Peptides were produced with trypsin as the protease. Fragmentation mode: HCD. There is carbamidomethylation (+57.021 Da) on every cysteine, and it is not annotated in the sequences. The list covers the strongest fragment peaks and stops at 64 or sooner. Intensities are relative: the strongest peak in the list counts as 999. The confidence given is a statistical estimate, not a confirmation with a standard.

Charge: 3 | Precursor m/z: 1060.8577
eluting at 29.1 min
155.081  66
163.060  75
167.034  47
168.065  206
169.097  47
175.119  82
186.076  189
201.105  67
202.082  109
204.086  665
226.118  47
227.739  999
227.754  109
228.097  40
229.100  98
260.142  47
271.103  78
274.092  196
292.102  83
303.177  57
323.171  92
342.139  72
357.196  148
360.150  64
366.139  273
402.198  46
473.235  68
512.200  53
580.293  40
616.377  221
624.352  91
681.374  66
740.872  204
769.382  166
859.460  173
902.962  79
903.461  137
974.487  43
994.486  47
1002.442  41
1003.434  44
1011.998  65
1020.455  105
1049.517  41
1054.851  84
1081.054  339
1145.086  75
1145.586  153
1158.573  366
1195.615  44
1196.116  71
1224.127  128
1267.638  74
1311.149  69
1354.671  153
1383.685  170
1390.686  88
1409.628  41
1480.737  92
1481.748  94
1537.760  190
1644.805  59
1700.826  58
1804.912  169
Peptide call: ISNSASSSGTGAPMKPAVGPPQPSDQDTLVQR (secure)
Molecular formula: C132H218N40O49S | Calculated monoisotopic mass: 3179.5517 Da | Precursor error: -0.1 ppm | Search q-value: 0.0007
Ions assigned: y1 at 175.119 | y2 at 303.177 | y5 at 616.377 | y7 at 859.460 | y8 at 974.487 | y10 at 1158.573 | y12 at 1383.685 | y13 at 1480.737 | y13^2 at 740.872 | y14 at 1537.760 | y14^2 at 769.382 | y17 at 1804.912 | y17^2 at 902.962 | y20^2 at 1081.054 | y22^2 at 1145.086 | y23^2 at 1195.615 | y24^2 at 1224.127 | y25^2 at 1267.638 | y26^2 at 1311.149 | y27^2 at 1354.671 | b4 at 402.198 | b5 at 473.235 | b12 at 1020.455 | b19 at 1700.826 | b22^2 at 1011.998 | y6-18^2 at 357.196 | b12-18 at 1002.442 | b12-17 at 1003.434 | precursor-18^3 at 1054.851 | GP internal at 155.081 | AP internal at 169.097 | PM-28 internal at 201.105 | SN internal at 202.082 | PQ internal at 226.118 | PM internal at 229.100 | MK internal at 260.142 | PPQ internal at 323.171 | SNSA internal at 360.150 | PMKPAV internal at 624.352 | y17^2 isotope at 903.461 | y22^2 isotope at 1145.586 | y23^2 isotope at 1196.116 | y13 isotope at 1481.748